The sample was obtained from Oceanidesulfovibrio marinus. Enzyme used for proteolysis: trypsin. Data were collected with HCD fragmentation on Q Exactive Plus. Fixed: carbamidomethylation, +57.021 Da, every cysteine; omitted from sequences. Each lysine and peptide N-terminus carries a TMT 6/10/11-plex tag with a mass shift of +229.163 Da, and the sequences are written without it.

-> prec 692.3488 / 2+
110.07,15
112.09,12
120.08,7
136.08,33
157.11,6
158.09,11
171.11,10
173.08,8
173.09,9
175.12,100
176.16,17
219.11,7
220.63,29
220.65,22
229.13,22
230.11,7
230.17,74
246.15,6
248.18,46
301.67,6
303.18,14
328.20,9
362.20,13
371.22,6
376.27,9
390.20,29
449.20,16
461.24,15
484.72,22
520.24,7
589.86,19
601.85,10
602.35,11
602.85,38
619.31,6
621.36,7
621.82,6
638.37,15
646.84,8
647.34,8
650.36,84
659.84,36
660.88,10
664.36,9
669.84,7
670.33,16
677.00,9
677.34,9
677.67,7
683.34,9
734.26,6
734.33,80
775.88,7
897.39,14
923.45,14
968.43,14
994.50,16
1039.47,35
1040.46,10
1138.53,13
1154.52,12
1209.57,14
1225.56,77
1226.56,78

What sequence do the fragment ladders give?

Charge 2+ and m/z 692.3488 put the neutral mass of the precursor at 1382.683 Da.

Start at 19.018 (water plus a proton) and follow the y series from the C-terminus:
y1 175.12: +156.10 = R
y2 246.15: +71.03 = A
y(n) 650.36: +404.21 = a stretch that the mass alone does not identify
y(n) 923.45: +273.09 = a stretch that the mass alone does not identify
y(n) 994.50: +71.05 = A
Last y ion to whole peptide (MH+): 389.19 = C(+57.02) with the terminal +229.16

b ladder as read from the N-terminus, with a proton (1.007) as the base:
b1 390.20: +389.19 = C(+57.02) with the terminal +229.16
b2 461.24: +71.04 = A
b4 619.31: +158.07 = a gap that could be A + S, or G + T
b5 734.33: +115.02 = D
b6 897.39: +163.06 = Y
b7 968.43: +71.04 = A
b8 1039.47: +71.04 = A
b9 1138.53: +99.06 = V
b10 1209.57: +71.04 = A
Gap from the last b ion to MH+ - H2O: 156.11 = R

Sequence with mass gaps: CA<158.07>DYAAVAR.

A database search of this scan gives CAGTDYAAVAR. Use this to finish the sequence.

158.07 Da is GT, whose residues add up to 158.069.
The whole peptide comes to 1382.682 Da, against 1382.683 measured.

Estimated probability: 0.99
Peak identities: y1 at 175.12; y6 at 650.36; b5 at 734.33; intact tag at 230.17; b8 at 1039.47; Imm-Y at 136.08; b1 at 390.20; y2-NH3 at 229.13; y10 at 994.50; b2 at 461.24; b6 at 897.39; b7 at 968.43; y9 at 923.45; b10 at 1209.57; b9 at 1138.53; a1 at 362.20; Imm-R-NH3 at 112.09; y1-NH3 at 158.09; internal AV at 171.11; precursor-H2O++ at 683.34; y3-NH3 at 328.20; internal AGT at 230.11; y2 at 246.15; y1-H2O at 157.11; b4 at 619.31